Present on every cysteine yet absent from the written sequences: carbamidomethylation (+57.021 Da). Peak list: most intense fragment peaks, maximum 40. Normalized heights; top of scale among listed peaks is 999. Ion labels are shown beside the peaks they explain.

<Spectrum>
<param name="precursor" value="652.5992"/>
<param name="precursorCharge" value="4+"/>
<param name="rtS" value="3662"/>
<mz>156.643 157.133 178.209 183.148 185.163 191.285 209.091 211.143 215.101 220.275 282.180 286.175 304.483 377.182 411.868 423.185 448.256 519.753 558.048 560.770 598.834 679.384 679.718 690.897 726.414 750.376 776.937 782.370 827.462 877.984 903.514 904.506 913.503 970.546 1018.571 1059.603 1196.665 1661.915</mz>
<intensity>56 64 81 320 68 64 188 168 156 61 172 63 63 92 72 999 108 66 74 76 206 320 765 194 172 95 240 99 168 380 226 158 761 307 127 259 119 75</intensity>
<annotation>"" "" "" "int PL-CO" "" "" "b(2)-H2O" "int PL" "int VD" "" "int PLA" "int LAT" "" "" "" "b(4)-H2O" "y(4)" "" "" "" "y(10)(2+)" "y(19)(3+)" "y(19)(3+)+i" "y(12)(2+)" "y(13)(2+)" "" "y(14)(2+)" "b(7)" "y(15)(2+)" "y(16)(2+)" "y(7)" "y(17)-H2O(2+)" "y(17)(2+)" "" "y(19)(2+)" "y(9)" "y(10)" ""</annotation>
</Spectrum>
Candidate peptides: {"EPVDMPLATTTALAHGVWLRPFGK": "90%"}
Modified residues: none
Elemental formula: C120H187N31O32S
Monoisotopic mass: 2606.3679 Da
Mass error: -0.1 ppm
Backbone bonds with an ion: 11 of 23
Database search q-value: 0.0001
Source protein: Adenosylmethionine-8-amino-7-oxononanoate aminotransferase (bioA, I7FDI4)
Residues: 379-402
Organism: Mycolicibacterium smegmatis
Order taken from the database: E1-M5, P6-L7, L13-A14, G16-V17, W18-R20, P21-K24

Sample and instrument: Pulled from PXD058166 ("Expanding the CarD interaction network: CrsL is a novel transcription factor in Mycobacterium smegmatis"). This one is from Mycolicibacterium smegmatis. The sample: material: cells; genotype: ApeB-FLAG; treatment: anhydrotetracycline induction; dose: 10 ng/mL anhydrotetracycline; time: stationary phase (24 h); medium: Middlebrook 7H9 with 0.2% glycerol and 0.05% Tween 80; extract: anti-FLAG immunoprecipitation eluate. Digestion protease: trypsin. Instrument used: Orbitrap Fusion Lumos. Fragmentation used: HCD.